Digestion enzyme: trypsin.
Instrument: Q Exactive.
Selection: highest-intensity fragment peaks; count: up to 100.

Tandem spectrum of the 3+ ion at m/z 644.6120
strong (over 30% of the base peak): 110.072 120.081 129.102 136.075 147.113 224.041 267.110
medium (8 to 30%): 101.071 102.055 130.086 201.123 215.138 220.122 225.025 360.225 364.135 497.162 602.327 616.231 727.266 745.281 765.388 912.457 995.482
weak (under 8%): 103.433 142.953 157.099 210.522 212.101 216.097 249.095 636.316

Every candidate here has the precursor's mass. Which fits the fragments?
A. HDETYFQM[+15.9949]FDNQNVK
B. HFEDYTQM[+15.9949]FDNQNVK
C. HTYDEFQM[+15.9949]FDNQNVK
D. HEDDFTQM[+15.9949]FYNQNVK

Answer: D

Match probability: 0.99
Marked peaks: 147.113 = y1; 360.225 = y3; 602.327 = y5; 765.388 = y6; 912.457 = y7; 267.110 = b2; 497.162 = b4; 745.281 = b6; 129.102 = y1-H2O; 130.086 = y1-NH3; 249.095 = b2-H2O; 727.266 = b6-H2O; 364.135 = b6-H2O^2; 101.071 = imm. Q; 102.055 = imm. E; 110.072 = imm. H; 120.081 = imm. F; 136.075 = imm. Y